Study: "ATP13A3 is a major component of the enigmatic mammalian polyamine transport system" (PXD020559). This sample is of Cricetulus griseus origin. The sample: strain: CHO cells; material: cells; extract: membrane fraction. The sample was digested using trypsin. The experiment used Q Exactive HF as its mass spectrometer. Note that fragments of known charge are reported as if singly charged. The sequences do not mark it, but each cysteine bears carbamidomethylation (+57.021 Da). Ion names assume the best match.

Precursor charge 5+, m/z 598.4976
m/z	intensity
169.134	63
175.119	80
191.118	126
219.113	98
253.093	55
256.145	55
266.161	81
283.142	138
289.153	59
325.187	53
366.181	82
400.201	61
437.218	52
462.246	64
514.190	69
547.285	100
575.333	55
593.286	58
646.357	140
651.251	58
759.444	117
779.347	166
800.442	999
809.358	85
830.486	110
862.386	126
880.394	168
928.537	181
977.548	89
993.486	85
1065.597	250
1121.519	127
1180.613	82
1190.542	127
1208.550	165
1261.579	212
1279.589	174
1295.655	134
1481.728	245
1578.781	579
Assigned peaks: 175.119 is y1; 191.118 is internal AF-CO; 219.113 is internal AF; 253.093 is internal DH; 266.161 is internal HK; 325.187 is internal PVQ; 400.201 is b4-H2O; 462.246 is y3; 514.190 is internal PWDD; 575.333 is y4; 593.286 is internal PVQMH; 651.251 is internal PWDDH; 779.347 is internal PWDDHK; 800.442 is y6; 928.537 is y7; 1065.597 is y8; 1121.519 is b10-H2O; 1180.613 is y9; 1208.550 is b11-H2O; 1279.589 is b12-H2O; 1295.655 is y10; 1481.728 is y11; 1578.781 is y12
Likeliest peptide: QAAFPVQMHESALPWDDHKPQITWR
P(correct): 0.90
Molecular formula: C136H198N38O37S
Calculated mass: 2987.4501 Da
Share of listed intensity explained: 69%
Bond coverage: 10 of 24
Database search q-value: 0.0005
From protein: Elongator complex protein 1 (Elp1, G3H9F5)
Protein positions: 177-201
Organism: Cricetulus griseus
Observed mass: 2987.452 Da
Stretches of unproven order: Q1-L13, P20-Q21, T23-W24